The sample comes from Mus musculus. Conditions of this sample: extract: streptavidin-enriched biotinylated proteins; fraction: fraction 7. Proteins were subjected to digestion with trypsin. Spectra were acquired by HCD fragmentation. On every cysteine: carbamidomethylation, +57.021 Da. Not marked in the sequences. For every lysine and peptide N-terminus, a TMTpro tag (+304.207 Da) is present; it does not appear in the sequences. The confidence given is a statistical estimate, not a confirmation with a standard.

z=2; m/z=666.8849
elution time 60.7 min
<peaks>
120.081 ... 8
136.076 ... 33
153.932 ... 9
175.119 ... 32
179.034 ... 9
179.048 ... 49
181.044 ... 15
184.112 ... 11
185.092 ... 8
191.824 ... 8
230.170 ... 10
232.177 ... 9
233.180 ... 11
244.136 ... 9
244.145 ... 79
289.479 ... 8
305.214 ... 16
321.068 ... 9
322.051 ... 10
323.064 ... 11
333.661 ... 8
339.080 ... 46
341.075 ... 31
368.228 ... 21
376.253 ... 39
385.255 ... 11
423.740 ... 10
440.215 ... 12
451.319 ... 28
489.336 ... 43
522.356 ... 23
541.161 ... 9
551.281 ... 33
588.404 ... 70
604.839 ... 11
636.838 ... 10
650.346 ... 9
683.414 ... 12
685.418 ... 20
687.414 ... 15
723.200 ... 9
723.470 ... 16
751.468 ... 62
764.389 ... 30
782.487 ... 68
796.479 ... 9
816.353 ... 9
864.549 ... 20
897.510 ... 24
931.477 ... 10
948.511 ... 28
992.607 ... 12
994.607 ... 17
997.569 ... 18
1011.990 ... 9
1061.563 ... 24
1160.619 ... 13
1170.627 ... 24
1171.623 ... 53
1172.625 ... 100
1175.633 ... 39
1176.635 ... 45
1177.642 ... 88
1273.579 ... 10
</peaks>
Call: MDVNLAPLR - 0.98
Modified residues: only the fixed ones; Chemical formula: C52[13C]7H102N14[15N]2O16S; Calculated monoisotopic mass: 1331.7556 Da; Mass error: -0.3 ppm; Bonds covered: 6 of 8; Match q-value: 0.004; From protein: PRA1 family protein 3 (Arl6ip5, Q8R5J9); Residues: 1-9; Taxon: Mus musculus; Observed mass: 1331.755 Da
Peak identities:
782.487	y7
551.281	b2
175.119	y1
764.389	b4
948.511	b6
897.510	y8
368.228	y3-NH3
305.214	tag ion
683.414	y6
385.255	y3
931.477	b6-NH3
650.346	b3